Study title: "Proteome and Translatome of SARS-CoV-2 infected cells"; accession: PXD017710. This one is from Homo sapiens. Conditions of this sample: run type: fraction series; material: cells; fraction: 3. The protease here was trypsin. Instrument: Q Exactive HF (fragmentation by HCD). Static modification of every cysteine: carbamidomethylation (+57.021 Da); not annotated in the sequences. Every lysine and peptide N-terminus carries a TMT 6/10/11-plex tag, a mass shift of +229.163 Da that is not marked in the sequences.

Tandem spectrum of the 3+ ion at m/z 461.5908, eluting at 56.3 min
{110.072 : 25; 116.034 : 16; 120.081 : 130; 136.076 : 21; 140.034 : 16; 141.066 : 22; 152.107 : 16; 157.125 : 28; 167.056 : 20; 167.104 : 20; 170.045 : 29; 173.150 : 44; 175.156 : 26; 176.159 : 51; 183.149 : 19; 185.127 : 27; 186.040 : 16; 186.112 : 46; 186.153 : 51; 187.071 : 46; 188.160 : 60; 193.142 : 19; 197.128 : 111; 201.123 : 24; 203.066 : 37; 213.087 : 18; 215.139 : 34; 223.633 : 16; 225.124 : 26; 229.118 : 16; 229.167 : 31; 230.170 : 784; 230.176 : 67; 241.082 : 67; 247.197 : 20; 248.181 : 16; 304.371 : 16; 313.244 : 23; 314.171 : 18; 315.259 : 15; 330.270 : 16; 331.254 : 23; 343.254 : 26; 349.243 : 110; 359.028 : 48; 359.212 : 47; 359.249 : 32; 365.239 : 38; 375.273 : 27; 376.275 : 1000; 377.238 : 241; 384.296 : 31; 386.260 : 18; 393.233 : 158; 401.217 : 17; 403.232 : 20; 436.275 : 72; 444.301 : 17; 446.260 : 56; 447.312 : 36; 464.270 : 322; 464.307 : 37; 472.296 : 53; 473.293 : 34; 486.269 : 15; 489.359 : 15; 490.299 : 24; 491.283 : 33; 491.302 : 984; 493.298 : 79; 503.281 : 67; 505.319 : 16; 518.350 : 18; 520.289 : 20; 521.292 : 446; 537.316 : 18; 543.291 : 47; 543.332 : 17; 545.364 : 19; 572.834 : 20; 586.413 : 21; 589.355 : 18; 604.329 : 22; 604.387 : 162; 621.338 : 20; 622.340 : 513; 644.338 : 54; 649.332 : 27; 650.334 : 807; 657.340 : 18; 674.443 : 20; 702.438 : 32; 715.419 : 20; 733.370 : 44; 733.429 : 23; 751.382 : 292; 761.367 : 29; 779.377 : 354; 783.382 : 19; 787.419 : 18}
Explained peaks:
ion	m/z
y1	376.275
y2	491.302
b4	650.334
intact tag	230.170
a4	622.340
b3	521.292
b5	779.377
b2	464.270
a5	751.382
b1	377.238
y3	604.387
Imm-F	120.081
a1	349.243
a3	493.298
a2	436.275
b3-H2O	503.281
b2-H2O	446.260
GE internal	187.071
y2-H2O	473.293
y1-NH3	359.249
b5-H2O	761.367
LD-CO internal	201.123
y4	733.429
y4-H2O	715.419
LD internal	229.118
What it could be:
#1 FSGEELDK: almost certain, 99%
Formula: C56[13C]8H101N11[15N]2O20
Error: +0.8 ppm
Share of listed intensity explained: 74%
Backbone bonds with an ion: 7 of 7
From protein: Alpha-2-macroglobulin receptor-associated protein (LRPAP1, P30533)
Organism: Homo sapiens
Neutral mass: 1381.751 Da
Residues whose order the peaks leave open: none